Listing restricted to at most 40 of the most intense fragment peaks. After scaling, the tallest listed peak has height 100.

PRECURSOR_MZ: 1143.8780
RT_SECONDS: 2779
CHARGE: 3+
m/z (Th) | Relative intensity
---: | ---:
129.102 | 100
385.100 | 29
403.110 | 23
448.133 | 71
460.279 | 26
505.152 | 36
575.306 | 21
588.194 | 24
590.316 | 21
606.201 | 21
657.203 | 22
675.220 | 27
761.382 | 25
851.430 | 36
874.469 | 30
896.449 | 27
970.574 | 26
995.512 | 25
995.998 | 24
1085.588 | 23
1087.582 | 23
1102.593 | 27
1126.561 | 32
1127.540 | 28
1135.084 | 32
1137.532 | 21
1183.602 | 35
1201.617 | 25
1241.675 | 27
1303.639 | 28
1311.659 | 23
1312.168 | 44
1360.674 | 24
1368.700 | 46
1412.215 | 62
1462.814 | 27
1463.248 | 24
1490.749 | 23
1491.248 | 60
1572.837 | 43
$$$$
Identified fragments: 460.279 (y4), 575.306 (y5 +D), 761.382 (y6 +W), 874.469 (y7 +L), 1087.582 (y10 +GGV), 1201.617 (y11 +N), 1490.749 (y14 +MSA), 1126.561 (y20^2+), 1311.659 (y23^2+ +QEL), 129.102 (y1-H2O), 1312.168 (y23^2+ iso1)
Rank 1: CATACGTSLQELYVDRDLMSANGGVLWDELAK, highly likely
Monoisotopic mass: 3428.6051 Da
Bond coverage: 9 of 31
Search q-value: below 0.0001
Protein match: Enterotoxin (Amuc_0216, B2UMB0)
Protein positions: 695-726
Residues whose order the peaks leave open: C1-L9, Q10-L12, Y13-L18, M19-A21, G23-V25, E29-K32

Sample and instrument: The sample was prepared from Akkermansia muciniphila ATCC BAA-835. Conditions of this sample: strain: MucT (ATCC BAA-835); material: cells; medium: basal medium; treatment: vehicle control; time: 21 h. Proteolysis was carried out with trypsin. Tandem mass spectra were obtained on Orbitrap Exploris 480 by means of HCD fragmentation.